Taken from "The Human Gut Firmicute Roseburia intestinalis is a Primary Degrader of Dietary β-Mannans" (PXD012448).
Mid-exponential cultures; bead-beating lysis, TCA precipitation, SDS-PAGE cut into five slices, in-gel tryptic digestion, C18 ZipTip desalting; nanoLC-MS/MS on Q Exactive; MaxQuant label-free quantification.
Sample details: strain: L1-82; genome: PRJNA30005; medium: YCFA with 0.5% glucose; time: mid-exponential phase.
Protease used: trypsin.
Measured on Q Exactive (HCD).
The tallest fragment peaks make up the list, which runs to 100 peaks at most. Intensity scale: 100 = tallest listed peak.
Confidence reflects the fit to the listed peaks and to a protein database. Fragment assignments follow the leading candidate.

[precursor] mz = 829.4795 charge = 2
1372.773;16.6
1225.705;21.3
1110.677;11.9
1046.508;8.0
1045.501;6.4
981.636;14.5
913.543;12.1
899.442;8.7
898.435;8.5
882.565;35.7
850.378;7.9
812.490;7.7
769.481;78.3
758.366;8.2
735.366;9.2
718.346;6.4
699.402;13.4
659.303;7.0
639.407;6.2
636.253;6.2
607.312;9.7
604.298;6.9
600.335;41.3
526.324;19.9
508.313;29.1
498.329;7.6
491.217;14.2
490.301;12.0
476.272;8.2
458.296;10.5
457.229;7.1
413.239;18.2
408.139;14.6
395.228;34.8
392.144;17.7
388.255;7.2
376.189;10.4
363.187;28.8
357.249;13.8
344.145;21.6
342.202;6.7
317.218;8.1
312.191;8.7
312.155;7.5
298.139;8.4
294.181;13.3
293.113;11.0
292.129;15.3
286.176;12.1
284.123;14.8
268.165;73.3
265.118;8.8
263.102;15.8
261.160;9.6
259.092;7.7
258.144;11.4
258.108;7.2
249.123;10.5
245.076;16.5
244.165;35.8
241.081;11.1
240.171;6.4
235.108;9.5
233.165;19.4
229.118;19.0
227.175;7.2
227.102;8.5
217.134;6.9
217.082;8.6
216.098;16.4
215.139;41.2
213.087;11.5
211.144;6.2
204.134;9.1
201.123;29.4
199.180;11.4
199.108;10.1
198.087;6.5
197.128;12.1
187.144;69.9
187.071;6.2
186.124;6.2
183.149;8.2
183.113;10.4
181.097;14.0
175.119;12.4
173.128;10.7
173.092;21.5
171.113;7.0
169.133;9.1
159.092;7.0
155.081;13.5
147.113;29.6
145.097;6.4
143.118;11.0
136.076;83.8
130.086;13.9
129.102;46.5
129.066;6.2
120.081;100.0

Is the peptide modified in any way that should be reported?
Negative.

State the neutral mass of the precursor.
1656.944 Da, obtained as 2 × (m/z − 1.00728).

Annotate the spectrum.
120.08 is imm. F; 129.10 is y1-H2O; 130.09 is y1-NH3; 145.10 is a2; 147.11 is y1; 155.08 is b2-H2O; 173.09 is b2; 244.17 is y2; 268.17 is b3-H2O; 286.18 is b3; 294.18 is internal-IPT-H2O; 312.19 is internal-IPT; 342.20 is internal-EVI; 344.15 is internal-DEV; 357.25 is y3; 376.19 is internal-IFD; 392.14 is internal-FDE; 413.24 is internal-PTLT; 457.23 is internal-DEVI; 458.30 is y4; 491.22 is internal-FDEV; 526.32 is internal-PTLTL; 659.30 is b6-H2O; 758.37 is b7-H2O; 769.48 is y7; 882.57 is y8; 981.64 is y9; 1110.68 is y10; 1225.71 is y11; 1372.77 is y12

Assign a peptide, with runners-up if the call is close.
#1 ATIFDEVIPTLTLPK: secure

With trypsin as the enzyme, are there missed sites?
The peptide contains none.

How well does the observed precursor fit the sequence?
Against the calculated m/z of 829.4742, the error is +6.4 ppm.

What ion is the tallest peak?
Peak at m/z 120.081, assigned imm. F: the immonium ion of phenylalanine.

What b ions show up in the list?
b2 and b3.